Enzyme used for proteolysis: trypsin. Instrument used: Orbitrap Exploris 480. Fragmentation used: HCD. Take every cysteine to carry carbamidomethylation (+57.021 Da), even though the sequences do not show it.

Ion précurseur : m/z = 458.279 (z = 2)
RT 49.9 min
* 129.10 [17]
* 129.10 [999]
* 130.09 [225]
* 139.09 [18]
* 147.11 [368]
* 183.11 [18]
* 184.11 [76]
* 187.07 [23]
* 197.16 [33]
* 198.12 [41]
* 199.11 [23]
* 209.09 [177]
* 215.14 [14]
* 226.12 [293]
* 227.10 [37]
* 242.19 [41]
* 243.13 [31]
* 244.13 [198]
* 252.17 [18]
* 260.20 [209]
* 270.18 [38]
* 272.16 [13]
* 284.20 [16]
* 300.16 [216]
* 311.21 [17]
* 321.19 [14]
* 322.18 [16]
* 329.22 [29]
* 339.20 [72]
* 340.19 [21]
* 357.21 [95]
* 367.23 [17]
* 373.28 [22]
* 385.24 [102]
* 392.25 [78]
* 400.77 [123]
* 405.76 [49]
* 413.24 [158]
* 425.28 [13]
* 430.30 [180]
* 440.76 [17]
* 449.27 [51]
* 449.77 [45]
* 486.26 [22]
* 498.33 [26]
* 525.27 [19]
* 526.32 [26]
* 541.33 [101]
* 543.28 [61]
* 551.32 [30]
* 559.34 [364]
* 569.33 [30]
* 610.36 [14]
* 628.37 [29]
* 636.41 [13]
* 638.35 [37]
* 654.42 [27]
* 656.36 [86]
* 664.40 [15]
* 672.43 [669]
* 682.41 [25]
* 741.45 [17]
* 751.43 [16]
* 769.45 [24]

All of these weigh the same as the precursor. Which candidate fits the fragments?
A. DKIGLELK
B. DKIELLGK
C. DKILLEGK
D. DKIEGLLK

Choice D (DKIEGLLK).

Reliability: 99%
Annotation: {"147.11": "y(1)", "260.20": "y(2)", "373.28": "y(3)", "430.30": "y(4)", "559.34": "y(5)", "672.43": "y(6)", "400.77": "y(7)^2+", "244.13": "b(2)", "357.21": "b(3)", "486.26": "b(4)", "543.28": "b(5)", "656.36": "b(6)", "769.45": "b(7)", "129.10": "y(1)-18", "130.09": "y(1)-17", "242.19": "y(2)-18", "541.33": "y(5)-18", "654.42": "y(6)-18", "392.25": "y(7)-17^2+", "226.12": "b(2)-18", "227.10": "b(2)-17", "339.20": "b(3)-18", "340.19": "b(3)-17", "525.27": "b(5)-18", "638.35": "b(6)-18", "751.43": "b(7)-18", "329.22": "a(3)", "628.37": "a(6)", "741.45": "a(7)", "449.27": "precursor-18^2+", "449.77": "precursor-17^2+", "187.07": "int EG", "215.14": "int IE-28", "243.13": "int IE", "284.20": "int GLL", "300.16": "int IEG", "413.24": "int IEGL"}